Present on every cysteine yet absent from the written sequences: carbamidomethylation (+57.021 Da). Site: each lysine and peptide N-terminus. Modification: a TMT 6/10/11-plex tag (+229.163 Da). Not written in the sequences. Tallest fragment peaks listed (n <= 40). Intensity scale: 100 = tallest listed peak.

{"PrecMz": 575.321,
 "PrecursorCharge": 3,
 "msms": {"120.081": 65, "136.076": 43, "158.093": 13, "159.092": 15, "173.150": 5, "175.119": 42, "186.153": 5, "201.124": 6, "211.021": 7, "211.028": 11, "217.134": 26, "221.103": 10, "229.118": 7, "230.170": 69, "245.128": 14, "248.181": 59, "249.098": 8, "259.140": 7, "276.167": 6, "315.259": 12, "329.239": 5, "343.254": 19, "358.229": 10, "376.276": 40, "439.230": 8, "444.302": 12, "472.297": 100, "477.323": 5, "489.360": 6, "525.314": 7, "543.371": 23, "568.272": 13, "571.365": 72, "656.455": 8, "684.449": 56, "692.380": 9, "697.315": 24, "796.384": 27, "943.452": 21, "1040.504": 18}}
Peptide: IEVLPFVEEYTR (99%)
Chemical formula: C78[13C]4H127N16[15N]O23
Matched intensity: 78%
Backbone bonds with an ion: 11 of 11
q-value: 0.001
Assigned peaks: {"472.30": "b2", "571.37": "b3", "230.17": "intact tag", "120.08": "imm. F", "684.45": "b4", "136.08": "imm. Y", "175.12": "y1", "796.38": "y6", "217.13": "PF-CO internal", "697.32": "y5", "543.37": "a3", "943.45": "y7", "343.25": "b1", "1040.50": "y8", "245.13": "PF internal", "158.09": "y1-NH3", "568.27": "y4", "315.26": "a1", "444.30": "a2", "439.23": "y3", "656.46": "a4", "259.14": "y2-NH3", "229.12": "EV internal", "201.12": "EV-CO internal", "276.17": "y2"}

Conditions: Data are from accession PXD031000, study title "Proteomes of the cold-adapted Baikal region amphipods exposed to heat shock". Whole animals (pooled for small species); reduction with TCEP, alkylation with IAA, trypsin digestion and TMT 10-plex labelling on SP3 beads; nano-UPLC C18 150-min gradient, chip-based ESI, Q Exactive HCD. Recorded for this sample: organism: Eulimnogammarus verrucosus; material: whole body; mixed conditions: heat shock (24.6 °C, 24 h), control 6 °C before and after exposition, pooled reference. Cleaved with trypsin. Acquisition instrument: Q Exactive. Multiply charged fragments may be listed at their singly charged m/z, since the data were charge-deconvoluted.